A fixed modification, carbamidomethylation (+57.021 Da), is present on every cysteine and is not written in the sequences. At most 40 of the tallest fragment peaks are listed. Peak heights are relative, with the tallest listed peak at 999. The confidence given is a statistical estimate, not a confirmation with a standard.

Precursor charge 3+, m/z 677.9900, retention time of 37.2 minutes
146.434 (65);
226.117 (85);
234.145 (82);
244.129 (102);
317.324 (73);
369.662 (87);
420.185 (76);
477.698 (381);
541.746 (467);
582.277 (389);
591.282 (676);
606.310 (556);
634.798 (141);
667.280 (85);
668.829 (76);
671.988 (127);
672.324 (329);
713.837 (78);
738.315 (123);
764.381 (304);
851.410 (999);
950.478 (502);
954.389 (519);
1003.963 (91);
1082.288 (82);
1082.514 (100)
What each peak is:
  234.145 y2
  244.129 DK internal
  369.662 b6++
  420.185 b7++
  477.698 b8++
  541.746 b9++
  582.277 b10-H2O++
  591.282 b10++
  606.310 y6
  634.798 b11++
  667.280 b5
  671.988 p-H2O+++
  713.837 b13++
  738.315 b6
  764.381 y8
  851.410 y9
  950.478 y10
  954.389 b8
Putative peptide: HRDEEATDKVSGTPSTSSK
Confidence: 0.99
Also possible: none close
Molecular formula: C81H134N26O35; Calculated monoisotopic mass: 2030.9505 Da; Precursor error: -1.1 ppm; Share of listed intensity explained: 86%; Bond coverage: 9 of 18; Protein: THO complex subunit 2 (TRIADDRAFT_56575, B3RYJ0); Residues: 1274-1292; Precursor neutral mass: 2030.948 Da; Stretches of unproven order: H1-E5, G12-T13, P14-S17, S18-K19

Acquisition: Source organism: Trichoplax sp. H2. Sample details: material: whole animals. Cleaved with trypsin. Note that the data were acquired on Q Exactive with HCD fragmentation.